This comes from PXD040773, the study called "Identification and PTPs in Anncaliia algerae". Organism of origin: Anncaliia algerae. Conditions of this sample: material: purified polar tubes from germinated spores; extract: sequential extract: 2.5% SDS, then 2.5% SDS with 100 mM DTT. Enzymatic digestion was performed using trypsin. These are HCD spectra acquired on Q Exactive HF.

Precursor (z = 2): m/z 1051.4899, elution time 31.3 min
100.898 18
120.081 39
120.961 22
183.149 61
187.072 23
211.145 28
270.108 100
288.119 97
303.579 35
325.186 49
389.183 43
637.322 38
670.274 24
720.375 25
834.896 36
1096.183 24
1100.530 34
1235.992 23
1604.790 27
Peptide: ADTFPINNETSQFTM[Oxidation]LEK
Estimated probability: 60%
Measured neutral mass: 2100.965 Da
Peak identities: imm F at 120.081 | internal PI-CO at 183.149 | b2 at 187.072 | internal PI at 211.145 | b3-H2O at 270.108 | b3 at 288.119 | internal PIN at 325.186 | y5 at 637.322 | y9 at 1100.530